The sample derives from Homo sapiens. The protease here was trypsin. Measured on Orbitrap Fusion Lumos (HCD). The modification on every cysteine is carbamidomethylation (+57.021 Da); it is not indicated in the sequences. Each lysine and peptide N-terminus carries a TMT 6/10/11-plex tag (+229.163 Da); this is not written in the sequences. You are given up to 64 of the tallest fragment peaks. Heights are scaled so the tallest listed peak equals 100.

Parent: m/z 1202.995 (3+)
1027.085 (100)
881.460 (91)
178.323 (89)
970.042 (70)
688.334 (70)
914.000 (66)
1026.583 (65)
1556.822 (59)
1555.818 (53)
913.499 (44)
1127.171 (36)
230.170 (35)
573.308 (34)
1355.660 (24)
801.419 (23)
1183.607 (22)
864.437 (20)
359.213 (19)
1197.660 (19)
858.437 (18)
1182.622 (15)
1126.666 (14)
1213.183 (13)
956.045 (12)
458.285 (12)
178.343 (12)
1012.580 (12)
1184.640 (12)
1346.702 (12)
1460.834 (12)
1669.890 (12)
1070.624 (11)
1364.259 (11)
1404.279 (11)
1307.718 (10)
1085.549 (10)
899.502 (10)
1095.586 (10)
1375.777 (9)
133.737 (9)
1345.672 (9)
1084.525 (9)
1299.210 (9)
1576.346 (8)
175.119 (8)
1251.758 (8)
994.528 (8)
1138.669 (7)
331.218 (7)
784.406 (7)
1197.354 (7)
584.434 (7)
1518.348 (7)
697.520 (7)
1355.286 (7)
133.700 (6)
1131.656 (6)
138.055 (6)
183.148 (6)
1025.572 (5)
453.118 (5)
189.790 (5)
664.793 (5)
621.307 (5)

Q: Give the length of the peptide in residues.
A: 28 residues in total.

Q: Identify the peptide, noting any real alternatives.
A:
  EVDDLGPEVGDIKIIPLYSTLPPQQQQR: confident

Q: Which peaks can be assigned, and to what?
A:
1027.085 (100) [b15 2+ isotope]
881.460 (91) [y7]
178.323 (89) [?]
970.042 (70) [b14 2+]
688.334 (70) [b4]
914.000 (66) [b13 2+ isotope]
1026.583 (65) [b15 2+]
1556.822 (59) [y13 isotope]
1555.818 (53) [y13]
913.499 (44) [b13 2+]
1127.171 (36) [y17 2+ isotope]
230.170 (35) [cleaved tag]
573.308 (34) [b3]
1355.660 (24) [b11]
801.419 (23) [b5]
1183.607 (22) [b9]
864.437 (20) [y7-NH3]
359.213 (19) [b1]
1197.660 (19) [?]
858.437 (18) [b6]
1182.622 (15) [y10]
1126.666 (14) [y17 2+]
1213.183 (13) [b18 2+]
956.045 (12) [?]
458.285 (12) [b2]
178.343 (12) [?]
1012.580 (12) [?]
1184.640 (12) [?]
1346.702 (12) [?]
1460.834 (12) [b23 2+]
1669.890 (12) [?]
1070.624 (11) [?]
1364.259 (11) [?]
1404.279 (11) [?]
1307.718 (10) [?]
1085.549 (10) [?]
899.502 (10) [?]
1095.586 (10) [y9]
1375.777 (9) [?]
133.737 (9) [?]
1345.672 (9) [y11]
1084.525 (9) [b8]
1299.210 (9) [?]
1576.346 (8) [?]
175.119 (8) [y1]
1251.758 (8) [?]
994.528 (8) [y8]
1138.669 (7) [?]
331.218 (7) [a1]
784.406 (7) [y6]
1197.354 (7) [?]
584.434 (7) [int. IKI]
1518.348 (7) [?]
697.520 (7) [int. IKII]
1355.286 (7) [?]
133.700 (6) [?]
1131.656 (6) [b17 2+]
138.055 (6) [?]
183.148 (6) [?]
1025.572 (5) [?]
453.118 (5) [?]
189.790 (5) [?]
664.793 (5) [?]
621.307 (5) [?]

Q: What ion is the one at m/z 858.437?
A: The peak at m/z 858.437 is assigned to b6, which represents the first 6 residues (EVDDLG), charge 1+.

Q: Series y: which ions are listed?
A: y1, y6, y7, y8, y9, y10, y11, y13 and y17.